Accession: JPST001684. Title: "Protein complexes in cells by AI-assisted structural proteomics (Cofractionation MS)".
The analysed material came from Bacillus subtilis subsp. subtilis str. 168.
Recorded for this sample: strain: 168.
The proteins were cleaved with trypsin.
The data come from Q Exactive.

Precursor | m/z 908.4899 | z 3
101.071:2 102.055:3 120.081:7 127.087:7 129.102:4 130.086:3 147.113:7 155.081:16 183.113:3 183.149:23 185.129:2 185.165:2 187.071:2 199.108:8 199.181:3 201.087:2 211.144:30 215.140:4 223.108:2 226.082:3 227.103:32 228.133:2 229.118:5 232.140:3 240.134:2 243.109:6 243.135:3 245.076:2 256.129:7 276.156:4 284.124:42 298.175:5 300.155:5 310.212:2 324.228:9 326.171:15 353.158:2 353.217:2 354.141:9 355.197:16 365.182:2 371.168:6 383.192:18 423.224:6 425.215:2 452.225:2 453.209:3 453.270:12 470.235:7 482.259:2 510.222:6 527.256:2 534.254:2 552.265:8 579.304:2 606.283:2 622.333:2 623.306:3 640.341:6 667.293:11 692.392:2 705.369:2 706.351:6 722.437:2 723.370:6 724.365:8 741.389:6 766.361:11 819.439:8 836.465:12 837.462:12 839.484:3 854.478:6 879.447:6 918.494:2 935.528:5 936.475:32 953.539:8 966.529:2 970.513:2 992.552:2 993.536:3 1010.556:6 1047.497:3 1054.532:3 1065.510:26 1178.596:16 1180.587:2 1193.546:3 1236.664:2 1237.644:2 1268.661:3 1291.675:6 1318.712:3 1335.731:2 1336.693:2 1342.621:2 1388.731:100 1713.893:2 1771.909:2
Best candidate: QNQVGLTIVGPEVPLIEGLVDEFEK, probability 0.99
Mods: none; Molecular formula: C123H199N29O40; Explained intensity: 84%; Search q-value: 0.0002; Protein's organism: Bacillus subtilis; Neutral mass: 2722.448 Da
Fragment annotation: 1388.73: y12, 284.12: int GPE, 936.48: y8, 227.10: int PE, 211.14: int PL, 1065.51: y9, 183.15: int PL-CO, 383.19: int VGPE, 1178.60: y10, 155.08: int GP, 326.17: int PEV, 453.27: int PLIE, 837.46: b8-H2O isotope, 836.47: b8-H2O, 766.36: y6, 667.29: y5, 354.14: b3-NH3, 324.23: int PLI, 199.11: int PE-CO, 552.27: y4, 724.37: b7-NH3, 953.54: b9, 147.11: y1, 470.24: b4, 127.09: int GP-CO, 120.08: immonium F, 243.11: b2, 423.22: y3, 1291.68: y11, 371.17: b3, 854.48: b8, 1010.56: b10, 640.34: b6, 741.39: b7, 879.45: y7, 300.16: int IEG, 229.12: int EV, 935.53: b9-H2O, 276.16: y2, 129.10: y1-H2O, 215.14: int LT, 243.14: int IE, 993.54: b10-NH3, 130.09: y1-NH3, 102.06: immonium E, 1047.50: y9-H2O, 453.21: b4-NH3, 226.08: b2-NH3, 1318.71: b13-NH3, 992.55: b10-H2O, 101.07: a1, 310.21: int VPL, 1236.66: b12, 527.26: b5, 187.07: int EG, 353.16: b3-H2O, 245.08: int DE, 228.13: int QV, 622.33: b6-H2O, 452.23: b4-H2O, 534.25: y4-H2O, 1335.73: b13, 1713.89: y15